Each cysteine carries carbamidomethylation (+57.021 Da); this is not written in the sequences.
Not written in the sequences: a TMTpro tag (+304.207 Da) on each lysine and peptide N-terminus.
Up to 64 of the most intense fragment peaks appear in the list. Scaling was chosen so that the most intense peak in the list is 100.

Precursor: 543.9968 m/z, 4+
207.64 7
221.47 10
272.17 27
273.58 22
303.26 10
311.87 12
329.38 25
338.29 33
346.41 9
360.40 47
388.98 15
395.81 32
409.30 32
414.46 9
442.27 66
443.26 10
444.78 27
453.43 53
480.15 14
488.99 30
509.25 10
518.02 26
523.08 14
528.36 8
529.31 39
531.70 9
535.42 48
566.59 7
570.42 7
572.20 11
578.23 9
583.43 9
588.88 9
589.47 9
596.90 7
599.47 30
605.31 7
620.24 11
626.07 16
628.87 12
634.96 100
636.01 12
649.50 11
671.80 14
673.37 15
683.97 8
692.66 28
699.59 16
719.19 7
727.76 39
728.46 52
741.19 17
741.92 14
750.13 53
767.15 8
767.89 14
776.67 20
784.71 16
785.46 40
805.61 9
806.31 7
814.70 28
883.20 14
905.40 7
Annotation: y2 = 272.17 | b2 2+ = 303.26 | y5 2+ = 338.29 | b3 2+ = 360.40 | b4 2+ = 388.98 | y6 2+ = 395.81 | y3 = 409.30 | b1 = 442.27 | b1 13C = 443.26 | y7 2+ or b5 2+ = 453.43 | b6 2+ = 488.99 | y8 2+ = 518.02 | y4-H2O = 528.36 | b7 2+ = 570.42 | y9 2+ = 599.47 | b2 = 605.31 | y10 2+ or b8 2+ = 634.96 | b9 2+ = 692.66 | y11 2+ = 699.59 | y12 2+ = 727.76 | b10 2+ = 750.13 | y13 2+ = 784.71 | b11 2+ = 814.70 | b12 2+ = 883.20
Candidate peptides:
1. HYNGEAYEDDEHHPR (prob. 99%)
Mods: only the fixed ones
Theoretical neutral mass: 2171.9581 Da
Precursor error: -0.0 ppm
Intensity explained: 54%
Bond coverage: 11 of 14
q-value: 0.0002
Protein: DnaJ homolog subfamily A member 1 (Dnaja1, P63037)
Protein's organism: Mus musculus

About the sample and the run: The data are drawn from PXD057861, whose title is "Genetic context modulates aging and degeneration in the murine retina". Organism of origin: Mus musculus. The sample: material: retina; mixed conditions: nine mouse strains at 4, 12 and 18 months, both sexes, plus pooled carrier channel. Protease: trypsin. MS2 spectra: CID, acquired on Orbitrap Eclipse. Fragments were measured at unit resolution, so match them within 0.5 m/z.